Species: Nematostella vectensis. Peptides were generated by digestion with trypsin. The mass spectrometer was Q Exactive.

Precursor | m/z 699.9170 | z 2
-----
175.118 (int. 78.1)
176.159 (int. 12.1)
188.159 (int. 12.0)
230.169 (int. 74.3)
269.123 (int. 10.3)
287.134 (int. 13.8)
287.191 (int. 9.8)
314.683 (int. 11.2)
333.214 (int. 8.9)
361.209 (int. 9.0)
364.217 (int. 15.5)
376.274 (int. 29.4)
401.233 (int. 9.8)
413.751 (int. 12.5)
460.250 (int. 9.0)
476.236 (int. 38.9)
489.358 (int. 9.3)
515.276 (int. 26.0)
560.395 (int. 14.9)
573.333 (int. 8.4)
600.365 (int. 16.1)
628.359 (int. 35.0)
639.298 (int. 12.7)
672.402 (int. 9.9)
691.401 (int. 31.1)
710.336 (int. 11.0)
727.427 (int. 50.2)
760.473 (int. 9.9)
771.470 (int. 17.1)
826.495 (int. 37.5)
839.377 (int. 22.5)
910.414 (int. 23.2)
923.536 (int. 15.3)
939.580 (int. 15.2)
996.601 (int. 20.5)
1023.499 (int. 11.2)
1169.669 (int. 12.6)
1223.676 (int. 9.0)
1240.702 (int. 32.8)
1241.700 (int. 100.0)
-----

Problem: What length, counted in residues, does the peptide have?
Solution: It contains 11 residues.

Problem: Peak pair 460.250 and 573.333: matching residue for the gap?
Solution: Taking the difference yields 113.083, in agreement with leucine or isoleucine (L/I), residue mass 113.084.

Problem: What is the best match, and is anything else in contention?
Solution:
* (+229.16)-GNNIVVLGVER (confident)

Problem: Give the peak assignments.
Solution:
175.118 → y1
230.169 → tag ion
287.134 → y2-NH3
287.191 → b1
401.233 → b2
460.250 → y4
515.276 → b3
573.333 → y5
600.365 → a4
628.359 → b4
672.402 → y6
691.401 → p-NH3++
727.427 → b5
771.470 → y7
826.495 → b6
939.580 → b7
996.601 → b8

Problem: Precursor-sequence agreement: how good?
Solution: The computed m/z is 699.9170; the error is therefore +0.1 ppm.